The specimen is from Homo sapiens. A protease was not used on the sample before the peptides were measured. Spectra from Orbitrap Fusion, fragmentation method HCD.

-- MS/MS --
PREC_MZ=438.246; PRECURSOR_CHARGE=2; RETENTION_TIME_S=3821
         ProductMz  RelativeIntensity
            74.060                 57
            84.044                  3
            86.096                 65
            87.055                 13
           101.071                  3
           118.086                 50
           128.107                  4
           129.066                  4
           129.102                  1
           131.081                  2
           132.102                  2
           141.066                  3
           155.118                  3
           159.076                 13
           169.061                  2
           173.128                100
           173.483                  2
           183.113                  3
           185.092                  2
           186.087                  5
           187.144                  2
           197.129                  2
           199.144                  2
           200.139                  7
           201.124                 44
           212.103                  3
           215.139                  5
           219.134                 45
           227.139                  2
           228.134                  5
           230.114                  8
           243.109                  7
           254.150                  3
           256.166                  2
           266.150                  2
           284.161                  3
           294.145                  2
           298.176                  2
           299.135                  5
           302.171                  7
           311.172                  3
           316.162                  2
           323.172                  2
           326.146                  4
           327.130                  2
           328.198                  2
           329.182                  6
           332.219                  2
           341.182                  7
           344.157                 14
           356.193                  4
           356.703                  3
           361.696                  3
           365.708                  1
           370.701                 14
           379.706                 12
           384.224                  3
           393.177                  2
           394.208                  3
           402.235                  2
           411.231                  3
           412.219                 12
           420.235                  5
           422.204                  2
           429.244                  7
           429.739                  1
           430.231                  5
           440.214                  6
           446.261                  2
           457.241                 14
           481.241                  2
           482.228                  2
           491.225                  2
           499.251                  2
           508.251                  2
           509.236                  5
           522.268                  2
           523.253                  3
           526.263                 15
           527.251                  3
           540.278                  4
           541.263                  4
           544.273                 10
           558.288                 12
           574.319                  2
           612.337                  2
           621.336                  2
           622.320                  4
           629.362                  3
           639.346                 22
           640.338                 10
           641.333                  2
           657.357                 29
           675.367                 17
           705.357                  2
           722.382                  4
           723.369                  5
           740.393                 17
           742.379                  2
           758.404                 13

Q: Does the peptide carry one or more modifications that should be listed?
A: No, none.

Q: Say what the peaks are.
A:
118.086  y1 +V
219.134  y2 +T
332.219  y3 +I
446.261  y4 +N
574.319  y6 +GA
675.367  y7 +T
201.124  b2 +SL
302.171  b3 +T
430.231  b5 +GA
544.273  b6 +N
657.357  b7 +I
758.404  b8 +T
183.113  b2-H2O
284.161  b3-H2O
341.182  b4-H2O
412.219  b5-H2O
526.263  b6-H2O
527.251  b6-NH3
639.346  b7-H2O
740.393  b8-H2O
173.128  a2
402.235  a5
629.362  a7
429.244  prec-H2O^2
101.071  int GA-CO
129.066  int GA
131.081  int TG-CO
141.066  int TG-H2O
159.076  int TG
186.087  int AN
187.144  int LT-CO
197.129  int LT-H2O
200.139  int NI-CO
212.103  int TGA-H2O
215.139  int LT
228.134  int NI
230.114  int TGA
243.109  int GAN
311.172  int NIT-H2O
329.182  int NIT
344.157  int TGAN
356.193  int GANI
74.060  T immonium
86.096  L/I immonium
87.055  N immonium

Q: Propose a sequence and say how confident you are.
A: SLTGANITV
Certainty: 0.99

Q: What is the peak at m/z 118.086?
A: m/z 118.086 is assigned as y1, that is, the last residue (V), charge 1+.

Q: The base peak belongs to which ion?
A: Peak at m/z 173.128, assigned a2: the first 2 residues (SL), charge 1+, minus CO.